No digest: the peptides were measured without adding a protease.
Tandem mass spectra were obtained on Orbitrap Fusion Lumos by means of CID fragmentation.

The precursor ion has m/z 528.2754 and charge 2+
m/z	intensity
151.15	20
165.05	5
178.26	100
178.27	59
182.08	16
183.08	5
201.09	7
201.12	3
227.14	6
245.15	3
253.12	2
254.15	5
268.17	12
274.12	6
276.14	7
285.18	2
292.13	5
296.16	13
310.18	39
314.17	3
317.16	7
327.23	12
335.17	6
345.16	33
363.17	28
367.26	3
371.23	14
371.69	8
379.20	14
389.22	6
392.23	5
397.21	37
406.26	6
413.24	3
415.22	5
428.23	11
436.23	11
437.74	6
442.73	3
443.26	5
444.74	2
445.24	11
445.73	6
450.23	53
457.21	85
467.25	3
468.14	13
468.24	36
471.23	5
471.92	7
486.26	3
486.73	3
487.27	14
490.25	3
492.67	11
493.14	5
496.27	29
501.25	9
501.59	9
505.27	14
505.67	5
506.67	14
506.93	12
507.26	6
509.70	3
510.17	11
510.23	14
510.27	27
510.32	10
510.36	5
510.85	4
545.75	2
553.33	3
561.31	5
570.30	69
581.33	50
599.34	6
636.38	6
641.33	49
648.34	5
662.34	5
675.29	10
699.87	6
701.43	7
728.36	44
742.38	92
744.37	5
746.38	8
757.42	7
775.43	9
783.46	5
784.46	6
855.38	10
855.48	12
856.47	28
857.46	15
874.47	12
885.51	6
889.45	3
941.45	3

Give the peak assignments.
182.08: y1, 310.18: y2, 457.21: y3, 570.30: y4, 641.33: y5, 742.38: y6, 371.69: y6++, 428.23: y7++, 201.09: b2, 314.17: b3, 415.22: b4, 486.26: b5, 599.34: b6, 746.38: b7, 874.47: b8, 437.74: b8++, 183.08: b2-H2O, 296.16: b3-H2O, 397.21: b4-H2O, 468.24: b5-H2O, 581.33: b6-H2O, 728.36: b7-H2O, 856.47: b8-H2O, 276.14: int(M[Oxidation]K), 389.22: int(IM[Oxidation]K)

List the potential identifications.
EAITAIM[Oxidation]KY
How sure: 99%

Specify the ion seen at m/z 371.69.
That peak, m/z 371.69, is y6++: the last 6 residues (TAIMKY), charge 2+.

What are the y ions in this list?
y1, y2, y3, y4, y5, y6 and y7.